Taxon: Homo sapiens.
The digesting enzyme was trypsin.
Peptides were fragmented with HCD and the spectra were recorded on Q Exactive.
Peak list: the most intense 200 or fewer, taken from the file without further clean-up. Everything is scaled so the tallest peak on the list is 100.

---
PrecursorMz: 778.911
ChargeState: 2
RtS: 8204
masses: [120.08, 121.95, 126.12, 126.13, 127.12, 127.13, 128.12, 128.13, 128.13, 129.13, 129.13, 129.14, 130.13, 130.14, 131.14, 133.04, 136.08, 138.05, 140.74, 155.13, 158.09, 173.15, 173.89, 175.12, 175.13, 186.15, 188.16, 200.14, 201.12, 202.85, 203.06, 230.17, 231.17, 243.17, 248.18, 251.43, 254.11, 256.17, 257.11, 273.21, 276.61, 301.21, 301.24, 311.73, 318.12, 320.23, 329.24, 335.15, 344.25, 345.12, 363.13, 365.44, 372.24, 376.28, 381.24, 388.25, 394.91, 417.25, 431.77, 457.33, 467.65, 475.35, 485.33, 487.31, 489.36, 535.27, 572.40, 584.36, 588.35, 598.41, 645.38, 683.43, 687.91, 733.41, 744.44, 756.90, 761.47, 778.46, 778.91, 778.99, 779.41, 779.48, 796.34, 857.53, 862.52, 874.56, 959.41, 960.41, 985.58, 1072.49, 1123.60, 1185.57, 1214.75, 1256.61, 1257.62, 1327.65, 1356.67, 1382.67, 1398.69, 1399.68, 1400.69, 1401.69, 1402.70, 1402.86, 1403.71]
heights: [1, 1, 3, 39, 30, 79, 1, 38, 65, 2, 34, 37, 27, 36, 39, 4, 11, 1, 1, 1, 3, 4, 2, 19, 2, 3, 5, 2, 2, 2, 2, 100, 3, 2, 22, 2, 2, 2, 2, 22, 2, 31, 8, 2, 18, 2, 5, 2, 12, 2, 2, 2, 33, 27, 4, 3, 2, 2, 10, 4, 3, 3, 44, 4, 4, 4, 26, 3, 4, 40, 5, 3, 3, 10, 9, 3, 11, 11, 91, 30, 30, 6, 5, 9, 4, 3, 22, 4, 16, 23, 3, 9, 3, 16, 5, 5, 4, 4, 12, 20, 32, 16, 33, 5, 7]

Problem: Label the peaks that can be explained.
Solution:
175.12 y1 +R
335.15 y2 +C[Carbamidomethyl]
535.27 y4 +TV
796.34 y6 +TC[Carbamidomethyl]
959.41 y7 +Y
1072.49 y8 +I
1185.57 y9 +L
1256.61 y10 +A
301.21 b1 +[TMT6plex]-A
372.24 b2 +A
485.33 b3 +L
598.41 b4 +I
761.47 b5 +Y
862.52 b6 +T
1123.60 b8 +C[Carbamidomethyl]T
158.09 y1-NH3
318.12 y2-NH3
273.21 a1
344.25 a2
457.33 a3
778.91 parent++
201.12 int. TV
133.04 Imm-C(cam)
136.08 Imm-Y
230.17 whole tag
126.12 reporter ion
126.13 reporter ion
127.12 reporter ion
127.13 reporter ion
128.13 reporter ion
128.13 reporter ion
129.13 reporter ion
129.13 reporter ion
129.14 reporter ion
130.13 reporter ion
130.14 reporter ion
131.14 reporter ion
231.17 whole tag iso1
779.41 parent++ iso1
960.41 y7 iso1
1257.62 y10 iso1

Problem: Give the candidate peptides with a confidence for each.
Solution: [TMT6plex]-AALIYTC[Carbamidomethyl]TVC[Carbamidomethyl]R - high

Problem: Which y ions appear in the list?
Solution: y1, y2, y4, y6, y7, y8, y9 and y10.

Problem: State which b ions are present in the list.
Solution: b1, b2, b3, b4, b5, b6 and b8.

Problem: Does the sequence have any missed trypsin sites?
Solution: No missed sites.

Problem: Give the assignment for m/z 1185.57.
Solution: Identity of m/z 1185.57: y9 - the last 9 residues (LIYTCTVCR), charge 1+.